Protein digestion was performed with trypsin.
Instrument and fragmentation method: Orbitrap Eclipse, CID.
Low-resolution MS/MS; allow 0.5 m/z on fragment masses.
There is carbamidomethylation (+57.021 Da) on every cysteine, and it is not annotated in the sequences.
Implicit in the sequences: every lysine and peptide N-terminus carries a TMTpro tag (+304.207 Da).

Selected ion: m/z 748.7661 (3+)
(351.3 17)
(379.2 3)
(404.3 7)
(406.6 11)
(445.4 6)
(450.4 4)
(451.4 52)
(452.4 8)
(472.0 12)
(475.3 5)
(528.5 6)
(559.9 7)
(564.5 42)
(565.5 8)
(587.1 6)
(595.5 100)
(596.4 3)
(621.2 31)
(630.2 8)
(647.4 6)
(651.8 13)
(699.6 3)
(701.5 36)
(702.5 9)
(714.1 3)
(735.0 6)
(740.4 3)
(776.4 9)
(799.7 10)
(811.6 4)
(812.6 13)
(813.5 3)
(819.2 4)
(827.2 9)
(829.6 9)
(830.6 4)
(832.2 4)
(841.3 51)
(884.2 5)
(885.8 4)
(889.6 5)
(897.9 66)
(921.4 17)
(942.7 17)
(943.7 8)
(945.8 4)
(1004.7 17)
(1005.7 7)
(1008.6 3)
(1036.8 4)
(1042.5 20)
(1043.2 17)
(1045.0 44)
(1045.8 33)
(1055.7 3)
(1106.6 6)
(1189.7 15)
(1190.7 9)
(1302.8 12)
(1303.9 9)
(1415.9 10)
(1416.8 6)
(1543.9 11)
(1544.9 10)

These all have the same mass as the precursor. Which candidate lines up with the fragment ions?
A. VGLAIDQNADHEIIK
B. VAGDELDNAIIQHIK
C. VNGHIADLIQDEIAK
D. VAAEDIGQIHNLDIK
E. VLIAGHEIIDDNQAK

B, i.e. VAGDELDNAIIQHIK.

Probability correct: 0.99
Ion assignments: 351.3 -> y3++; 404.3 -> b1; 445.4 -> b6++; 451.4 -> y1; 452.4 -> y1 isotope; 472.0 -> y5++; 475.3 -> b2; 528.5 -> y6++; 559.9 -> b8++; 564.5 -> y2; 565.5 -> y2 isotope; 595.5 -> b9++; 621.2 -> y8++; 647.4 -> b4; 651.8 -> b10++; 699.6 -> b11-H2O++; 701.5 -> y3; 702.5 -> y3 isotope; 735.0 -> y10++; 776.4 -> b5; 799.7 -> y11++; 811.6 -> y4-H2O; 812.6 -> y4-NH3; 813.5 -> y4-NH3 isotope; 829.6 -> y4; 830.6 -> y4 isotope; 832.2 -> b13-H2O++; 841.3 -> b13++; 885.8 -> y13++; 889.6 -> b6; 897.9 -> b14++; 921.4 -> y14++; 942.7 -> y5; 943.7 -> y5 isotope; 1004.7 -> b7; 1005.7 -> b7 isotope; 1055.7 -> y6; 1189.7 -> b9; 1190.7 -> b9 isotope; 1302.8 -> b10; 1303.9 -> b10 isotope; 1415.9 -> b11; 1416.8 -> b11 isotope; 1543.9 -> b12; 1544.9 -> b12 isotope